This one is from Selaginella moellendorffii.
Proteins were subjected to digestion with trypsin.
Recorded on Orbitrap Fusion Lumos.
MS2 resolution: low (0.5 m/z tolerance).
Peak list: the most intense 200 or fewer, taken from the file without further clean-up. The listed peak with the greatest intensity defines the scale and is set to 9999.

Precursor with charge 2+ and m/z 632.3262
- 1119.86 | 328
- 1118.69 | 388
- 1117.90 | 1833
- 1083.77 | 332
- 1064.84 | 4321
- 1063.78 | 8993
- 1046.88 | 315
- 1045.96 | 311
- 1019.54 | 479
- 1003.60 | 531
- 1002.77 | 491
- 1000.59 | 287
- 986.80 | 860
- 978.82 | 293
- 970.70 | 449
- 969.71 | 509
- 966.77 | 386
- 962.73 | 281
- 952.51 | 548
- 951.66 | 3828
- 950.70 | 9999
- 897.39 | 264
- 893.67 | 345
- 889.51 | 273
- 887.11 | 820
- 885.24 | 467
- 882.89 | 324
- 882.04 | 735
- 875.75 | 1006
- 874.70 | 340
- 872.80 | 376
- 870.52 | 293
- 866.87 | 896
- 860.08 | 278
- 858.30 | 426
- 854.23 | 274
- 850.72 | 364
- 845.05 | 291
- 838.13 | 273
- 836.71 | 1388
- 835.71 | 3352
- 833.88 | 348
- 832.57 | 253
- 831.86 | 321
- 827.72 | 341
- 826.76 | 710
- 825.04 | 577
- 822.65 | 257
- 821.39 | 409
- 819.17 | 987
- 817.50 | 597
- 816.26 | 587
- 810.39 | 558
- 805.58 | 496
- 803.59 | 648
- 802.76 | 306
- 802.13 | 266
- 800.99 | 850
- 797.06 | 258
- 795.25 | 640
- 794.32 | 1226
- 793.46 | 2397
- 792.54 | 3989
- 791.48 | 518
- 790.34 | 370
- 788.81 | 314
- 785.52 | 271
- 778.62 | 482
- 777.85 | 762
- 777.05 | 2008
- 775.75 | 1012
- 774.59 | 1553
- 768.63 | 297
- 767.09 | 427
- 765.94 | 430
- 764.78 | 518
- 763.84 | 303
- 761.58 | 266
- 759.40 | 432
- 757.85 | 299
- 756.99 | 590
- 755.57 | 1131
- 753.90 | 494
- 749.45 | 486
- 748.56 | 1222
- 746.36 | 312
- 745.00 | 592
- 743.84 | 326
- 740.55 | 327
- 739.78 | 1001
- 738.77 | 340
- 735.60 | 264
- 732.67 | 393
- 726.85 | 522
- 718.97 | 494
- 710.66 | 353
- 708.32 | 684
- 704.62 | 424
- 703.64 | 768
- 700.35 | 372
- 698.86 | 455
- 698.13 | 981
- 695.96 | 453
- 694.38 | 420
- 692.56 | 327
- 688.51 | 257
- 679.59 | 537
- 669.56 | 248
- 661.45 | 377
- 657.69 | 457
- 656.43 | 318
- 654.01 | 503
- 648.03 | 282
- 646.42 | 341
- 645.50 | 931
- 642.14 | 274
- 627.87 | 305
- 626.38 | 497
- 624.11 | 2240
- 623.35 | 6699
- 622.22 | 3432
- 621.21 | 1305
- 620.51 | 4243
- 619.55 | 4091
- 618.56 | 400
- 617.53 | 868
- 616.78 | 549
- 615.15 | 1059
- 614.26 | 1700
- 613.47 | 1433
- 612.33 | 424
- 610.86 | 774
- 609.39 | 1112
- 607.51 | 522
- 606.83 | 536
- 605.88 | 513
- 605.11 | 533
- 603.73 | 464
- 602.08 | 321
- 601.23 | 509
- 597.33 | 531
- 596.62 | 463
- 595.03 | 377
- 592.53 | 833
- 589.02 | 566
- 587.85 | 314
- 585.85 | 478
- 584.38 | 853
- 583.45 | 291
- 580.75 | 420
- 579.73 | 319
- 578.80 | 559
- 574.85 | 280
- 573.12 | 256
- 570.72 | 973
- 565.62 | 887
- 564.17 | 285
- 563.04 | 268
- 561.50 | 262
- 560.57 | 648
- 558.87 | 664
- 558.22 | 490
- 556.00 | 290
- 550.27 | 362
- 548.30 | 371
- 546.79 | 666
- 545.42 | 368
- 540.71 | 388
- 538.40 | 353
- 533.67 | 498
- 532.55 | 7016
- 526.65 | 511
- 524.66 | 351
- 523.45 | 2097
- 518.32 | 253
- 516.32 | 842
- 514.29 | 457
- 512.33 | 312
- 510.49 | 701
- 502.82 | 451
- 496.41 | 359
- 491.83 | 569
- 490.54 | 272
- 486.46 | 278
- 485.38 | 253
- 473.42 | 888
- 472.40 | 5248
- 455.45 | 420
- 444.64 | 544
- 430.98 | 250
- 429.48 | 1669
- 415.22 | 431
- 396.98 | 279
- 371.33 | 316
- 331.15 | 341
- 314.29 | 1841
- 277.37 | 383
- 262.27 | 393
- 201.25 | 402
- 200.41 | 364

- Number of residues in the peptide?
  Its length is 11 residues.

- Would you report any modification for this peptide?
  Negative.

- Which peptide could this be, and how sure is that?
  SLIDSEFPLDK, very high

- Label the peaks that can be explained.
  b2 = 201.25; y2 = 262.27; b3 = 314.29; b4 = 429.48; y4 = 472.40; y4+i = 473.42; b5 = 516.32; y9^2 = 532.55; y5 = 619.55; p-18^2 = 623.35; b6 = 645.50; b6+i = 646.42; y6 = 748.56; y6+i = 749.45; b7-18 = 774.59; b7-18+i = 775.75; b7 = 792.54; b7+i = 793.46; y7 = 835.71; y7+i = 836.71; y8 = 950.70; y8+i = 951.66; b9 = 1002.77; y9 = 1063.78; y9+i = 1064.84; b10 = 1117.90